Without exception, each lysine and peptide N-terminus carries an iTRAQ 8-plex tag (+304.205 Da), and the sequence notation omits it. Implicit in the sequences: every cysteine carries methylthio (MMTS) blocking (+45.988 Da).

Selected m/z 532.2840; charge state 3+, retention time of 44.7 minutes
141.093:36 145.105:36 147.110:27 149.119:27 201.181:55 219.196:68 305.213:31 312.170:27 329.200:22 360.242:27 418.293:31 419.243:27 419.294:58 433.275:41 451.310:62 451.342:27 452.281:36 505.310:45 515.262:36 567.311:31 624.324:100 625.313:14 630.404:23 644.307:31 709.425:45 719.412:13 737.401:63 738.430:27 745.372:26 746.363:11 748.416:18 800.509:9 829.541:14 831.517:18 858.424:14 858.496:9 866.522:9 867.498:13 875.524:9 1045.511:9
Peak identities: {"b3": 624.32, "b4": 737.40, "a4": 709.43, "b1": 452.28, "y5": 515.26, "cleaved tag": 305.21, "b2": 567.31, "y6": 644.31, "y3-NH3": 312.17, "y3": 329.20, "y8": 858.42, "b4-H2O": 719.41}
Putative peptide: FDGILTEGEGPR
Estimated probability: 99%
Modified residues: only the fixed ones
Molecular formula: C63[13C]7H111N18[15N]O23
Matched intensity: 37%
Bonds covered: 7 of 11
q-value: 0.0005
Organism: Homo sapiens
Residues the ladder does not order: L5-T6, G8-E9, G10-R12

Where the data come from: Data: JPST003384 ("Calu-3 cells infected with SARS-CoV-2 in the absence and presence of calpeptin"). The biological source of the sample is Homo sapiens. Conditions of this sample: strain: Calu-3; material: cells. Peptides were produced with trypsin as the protease. The mass spectrometer was TripleTOF 5600.